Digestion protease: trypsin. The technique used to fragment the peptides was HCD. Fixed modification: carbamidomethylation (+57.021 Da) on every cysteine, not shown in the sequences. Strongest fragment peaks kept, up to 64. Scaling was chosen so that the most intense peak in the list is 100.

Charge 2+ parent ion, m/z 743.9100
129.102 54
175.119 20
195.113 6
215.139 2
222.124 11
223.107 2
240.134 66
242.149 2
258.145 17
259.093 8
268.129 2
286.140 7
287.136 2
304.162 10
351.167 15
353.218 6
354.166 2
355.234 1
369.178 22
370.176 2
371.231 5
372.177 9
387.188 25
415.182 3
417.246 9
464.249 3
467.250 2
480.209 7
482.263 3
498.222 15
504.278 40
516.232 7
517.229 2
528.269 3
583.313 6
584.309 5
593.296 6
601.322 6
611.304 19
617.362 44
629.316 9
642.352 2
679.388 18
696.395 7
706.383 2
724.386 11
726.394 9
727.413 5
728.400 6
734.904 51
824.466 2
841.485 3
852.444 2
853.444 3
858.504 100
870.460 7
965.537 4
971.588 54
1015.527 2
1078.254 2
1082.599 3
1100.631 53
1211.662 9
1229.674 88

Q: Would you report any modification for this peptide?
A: No reportable modification.

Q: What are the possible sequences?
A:
* EKEELLQLSIER [high]

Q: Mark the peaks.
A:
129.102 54 ?
175.119 20 y1
195.113 6 ?
215.139 2 ?
222.124 11 ?
223.107 2 ?
240.134 66 b2-H2O
242.149 2 internal-LQ
258.145 17 b2
259.093 8 internal-EE
268.129 2 ?
286.140 7 ?
287.136 2 y2-NH3
304.162 10 y2
351.167 15 ?
353.218 6 ?
354.166 2 internal-EEL-H2O
355.234 1 internal-LLQ
369.178 22 b3-H2O
370.176 2 ?
371.231 5 ?
372.177 9 internal-EEL
387.188 25 b3
415.182 3 ?
417.246 9 y3
464.249 3 ?
467.250 2 ?
480.209 7 ?
482.263 3 ?
498.222 15 b4-H2O
504.278 40 y4
516.232 7 b4
517.229 2 ?
528.269 3 ?
583.313 6 ?
584.309 5 ?
593.296 6 ?
601.322 6 a5
611.304 19 b5-H2O
617.362 44 y5
629.316 9 b5
642.352 2 ?
679.388 18 y11 2+
696.395 7 ?
706.383 2 ?
724.386 11 b6-H2O
726.394 9 ?
727.413 5 y6-H2O
728.400 6 y6-NH3
734.904 51 precursor-H2O 2+
824.466 2 ?
841.485 3 y7-NH3
852.444 2 b7-H2O
853.444 3 ?
858.504 100 y7
870.460 7 b7
965.537 4 b8-H2O
971.588 54 y8
1015.527 2 ?
1078.254 2 ?
1082.599 3 ?
1100.631 53 y9
1211.662 9 y10-H2O
1229.674 88 y10

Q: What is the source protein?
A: Coiled-coil domain-containing protein 89 (CCDC89, Q8N998), residues 271 to 282.

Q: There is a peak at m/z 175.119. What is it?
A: m/z 175.119 is assigned as y1, that is, the last residue (R), charge 1+.